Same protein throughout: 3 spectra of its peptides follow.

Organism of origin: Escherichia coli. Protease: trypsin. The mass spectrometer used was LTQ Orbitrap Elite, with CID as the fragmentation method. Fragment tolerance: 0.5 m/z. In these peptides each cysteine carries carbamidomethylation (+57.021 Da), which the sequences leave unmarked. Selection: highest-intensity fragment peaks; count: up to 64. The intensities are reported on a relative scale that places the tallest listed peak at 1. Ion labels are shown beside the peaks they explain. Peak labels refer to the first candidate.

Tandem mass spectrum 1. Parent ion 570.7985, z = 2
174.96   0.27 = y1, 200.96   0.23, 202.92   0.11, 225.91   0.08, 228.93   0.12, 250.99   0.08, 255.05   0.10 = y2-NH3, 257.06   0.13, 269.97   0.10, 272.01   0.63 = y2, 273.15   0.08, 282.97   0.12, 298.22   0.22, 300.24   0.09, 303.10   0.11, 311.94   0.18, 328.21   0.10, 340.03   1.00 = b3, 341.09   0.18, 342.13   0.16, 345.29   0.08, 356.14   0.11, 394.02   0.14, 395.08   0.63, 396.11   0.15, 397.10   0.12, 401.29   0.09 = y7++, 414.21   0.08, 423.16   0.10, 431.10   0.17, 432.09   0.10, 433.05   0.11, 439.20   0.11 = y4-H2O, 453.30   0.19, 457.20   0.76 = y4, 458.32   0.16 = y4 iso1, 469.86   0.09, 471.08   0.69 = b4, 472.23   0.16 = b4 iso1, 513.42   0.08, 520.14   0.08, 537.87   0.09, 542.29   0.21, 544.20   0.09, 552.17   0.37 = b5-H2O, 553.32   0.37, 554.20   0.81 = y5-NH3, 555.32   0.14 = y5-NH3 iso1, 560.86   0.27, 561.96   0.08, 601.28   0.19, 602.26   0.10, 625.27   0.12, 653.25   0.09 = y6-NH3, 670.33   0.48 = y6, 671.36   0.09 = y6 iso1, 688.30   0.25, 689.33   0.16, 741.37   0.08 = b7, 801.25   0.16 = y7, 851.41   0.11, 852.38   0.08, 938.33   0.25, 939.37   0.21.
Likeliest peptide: [Gln->pyro-Glu]-QEVMVNGKPR
Certainty: 99%

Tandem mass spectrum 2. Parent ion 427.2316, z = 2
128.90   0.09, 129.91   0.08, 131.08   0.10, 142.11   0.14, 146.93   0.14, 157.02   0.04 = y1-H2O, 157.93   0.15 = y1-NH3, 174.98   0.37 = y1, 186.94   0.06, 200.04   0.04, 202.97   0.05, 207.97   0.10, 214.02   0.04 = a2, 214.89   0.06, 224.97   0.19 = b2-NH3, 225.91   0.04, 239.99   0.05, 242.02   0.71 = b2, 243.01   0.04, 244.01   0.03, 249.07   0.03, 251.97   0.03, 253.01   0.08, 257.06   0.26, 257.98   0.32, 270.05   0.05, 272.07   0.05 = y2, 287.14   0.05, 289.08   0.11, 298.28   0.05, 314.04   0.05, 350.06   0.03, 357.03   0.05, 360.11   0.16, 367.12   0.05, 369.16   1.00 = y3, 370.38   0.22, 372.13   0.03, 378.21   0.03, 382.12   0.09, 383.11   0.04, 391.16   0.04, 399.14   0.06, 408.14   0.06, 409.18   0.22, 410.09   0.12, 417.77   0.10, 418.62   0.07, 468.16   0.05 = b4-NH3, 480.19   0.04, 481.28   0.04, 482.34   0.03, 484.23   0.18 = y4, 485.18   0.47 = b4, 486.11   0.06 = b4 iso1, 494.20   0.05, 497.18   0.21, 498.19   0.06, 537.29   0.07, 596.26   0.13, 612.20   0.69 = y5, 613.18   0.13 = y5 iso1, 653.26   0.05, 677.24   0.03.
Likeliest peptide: LQQDPPR
Certainty: 99%

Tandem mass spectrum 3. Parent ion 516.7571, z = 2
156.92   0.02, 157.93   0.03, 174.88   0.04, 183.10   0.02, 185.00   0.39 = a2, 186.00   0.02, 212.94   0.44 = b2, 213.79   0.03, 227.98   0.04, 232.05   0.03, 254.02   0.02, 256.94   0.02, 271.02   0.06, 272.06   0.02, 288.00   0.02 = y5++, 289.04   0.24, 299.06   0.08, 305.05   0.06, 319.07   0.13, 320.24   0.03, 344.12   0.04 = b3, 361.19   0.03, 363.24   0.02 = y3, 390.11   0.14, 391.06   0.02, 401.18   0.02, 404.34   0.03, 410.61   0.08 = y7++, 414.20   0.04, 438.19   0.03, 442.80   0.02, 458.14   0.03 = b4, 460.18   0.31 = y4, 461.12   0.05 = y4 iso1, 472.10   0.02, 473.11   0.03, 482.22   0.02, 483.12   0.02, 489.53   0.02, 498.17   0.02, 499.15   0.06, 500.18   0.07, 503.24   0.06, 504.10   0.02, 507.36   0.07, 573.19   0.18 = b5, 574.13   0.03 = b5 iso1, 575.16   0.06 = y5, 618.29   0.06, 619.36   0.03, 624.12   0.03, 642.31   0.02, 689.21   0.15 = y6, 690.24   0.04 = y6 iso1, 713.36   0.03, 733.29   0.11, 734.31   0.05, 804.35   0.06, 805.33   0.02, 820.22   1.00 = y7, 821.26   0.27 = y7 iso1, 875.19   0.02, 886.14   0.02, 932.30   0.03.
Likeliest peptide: LVMNDPSEK
Certainty: 99%

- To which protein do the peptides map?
  ATP-binding protein Uup (uup, P43672).

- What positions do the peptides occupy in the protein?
  LQQDPPR (71-77), LVMNDPSEK (107-115), QEVMVNGKPR (409-418).

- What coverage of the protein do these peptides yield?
  4% coverage, from 26 of 635 residues.